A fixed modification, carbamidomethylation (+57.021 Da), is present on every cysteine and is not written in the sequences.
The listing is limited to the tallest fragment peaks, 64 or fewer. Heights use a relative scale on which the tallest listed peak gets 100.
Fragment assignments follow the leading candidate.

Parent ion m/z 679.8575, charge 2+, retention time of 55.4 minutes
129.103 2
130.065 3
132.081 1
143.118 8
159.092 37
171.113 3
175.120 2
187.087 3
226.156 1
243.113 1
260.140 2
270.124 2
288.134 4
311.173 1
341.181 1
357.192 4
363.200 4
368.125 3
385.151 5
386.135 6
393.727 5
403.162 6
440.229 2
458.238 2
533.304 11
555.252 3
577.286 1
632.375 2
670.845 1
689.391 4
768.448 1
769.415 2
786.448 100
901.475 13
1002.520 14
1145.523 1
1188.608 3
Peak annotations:
| m/z | ion |
|---|---|
| 175.120 | y1 +R |
| 363.200 | y3 +ST |
| 533.304 | y5 +GI |
| 632.375 | y6 +V |
| 689.391 | y7 +G |
| 786.448 | y8 +P |
| 393.727 | y8²⁺ |
| 901.475 | y9 +D |
| 1002.520 | y10 +T |
| 1188.608 | y11 +W |
| 171.113 | b2 +GI |
| 357.192 | b3 +W |
| 458.238 | b4 +T |
| 769.415 | y8-NH3 |
| 440.229 | b4-H2O |
| 555.252 | b5-H2O |
| 143.118 | a2 |
| 670.845 | prec-H2O²⁺ |
| 260.140 | int. WT-CO |
| 270.124 | int. WT-H2O |
| 288.134 | int. WT |
| 311.173 | int. PGVG |
| 385.151 | int. WTD-H2O |
| 403.162 | int. WTD |
| 159.092 | Imm-W |
Suggested sequence: GIWTDPGVGISTR, 0.99
Chemical formula: C60H95N17O19; Precursor error: +1.1 ppm; Intensity explained: 91%; Backbone bonds with an ion: 9 of 12; From protein: PLP-dependent transferase (SMACR_08048, A0A8S8ZRG2); Protein positions: 162-174; Observed mass: 1357.700 Da

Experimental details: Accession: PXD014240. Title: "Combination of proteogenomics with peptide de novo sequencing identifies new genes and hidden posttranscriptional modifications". Sample source (organism): Sordaria macrospora. Sample details: strain: R19027 (wild type); genotype: wild type; genome: PRJNA391581; material: mycelium; time: 7 days; medium: BMM liquid medium; method: trypsin digestion, pH 8. Digestion protease: trypsin.